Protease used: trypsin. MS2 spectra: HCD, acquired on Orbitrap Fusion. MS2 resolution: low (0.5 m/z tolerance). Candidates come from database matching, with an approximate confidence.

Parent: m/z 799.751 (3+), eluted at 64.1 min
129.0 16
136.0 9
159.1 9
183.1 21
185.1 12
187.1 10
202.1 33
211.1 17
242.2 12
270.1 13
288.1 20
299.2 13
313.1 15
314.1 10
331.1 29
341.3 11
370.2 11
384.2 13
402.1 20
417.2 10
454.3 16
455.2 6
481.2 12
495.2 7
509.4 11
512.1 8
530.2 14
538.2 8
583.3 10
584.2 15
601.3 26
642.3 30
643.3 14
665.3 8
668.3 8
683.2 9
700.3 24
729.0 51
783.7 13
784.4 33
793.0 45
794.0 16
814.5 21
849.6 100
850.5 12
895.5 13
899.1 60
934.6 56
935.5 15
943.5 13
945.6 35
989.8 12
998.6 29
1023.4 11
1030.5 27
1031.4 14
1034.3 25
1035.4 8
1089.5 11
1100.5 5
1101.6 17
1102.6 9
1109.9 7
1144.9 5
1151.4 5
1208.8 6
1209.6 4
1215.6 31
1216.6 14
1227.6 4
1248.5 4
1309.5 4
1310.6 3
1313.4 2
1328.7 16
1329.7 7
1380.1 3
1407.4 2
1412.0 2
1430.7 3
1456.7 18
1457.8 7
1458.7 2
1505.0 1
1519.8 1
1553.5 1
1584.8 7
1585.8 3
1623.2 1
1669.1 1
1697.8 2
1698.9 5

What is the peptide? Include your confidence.
NSEAQAVIQGALNASEATPKELR, confident

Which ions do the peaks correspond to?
{"288.1": "y2", "417.2": "y3", "642.3": "y5", "814.5": "y7", "943.5": "y8", "1030.5": "y9", "1101.6": "y10", "1215.6": "y11", "1328.7": "y12", "1456.7": "y14", "729.0": "y14^2", "1584.8": "y15", "793.0": "y15^2", "1697.8": "y16", "849.6": "y16^2", "899.1": "y17^2", "934.6": "y18^2", "998.6": "y19^2", "1034.3": "y20^2", "202.1": "b2", "331.1": "b3", "402.1": "b4", "530.2": "b5", "601.3": "b6", "1089.5": "y21-H2O^2", "185.1": "b2-NH3", "313.1": "b3-H2O", "384.2": "b4-H2O", "512.1": "b5-H2O", "584.2": "b6-NH3", "683.2": "b7-NH3", "700.3": "b7 or y13^2", "643.3": "y5 M+1", "1031.4": "y9 M+1", "1102.6": "y10 M+1", "1216.6": "y11 M+1", "1329.7": "y12 M+1", "1457.8": "y14 M+1", "1585.8": "y15 M+1"}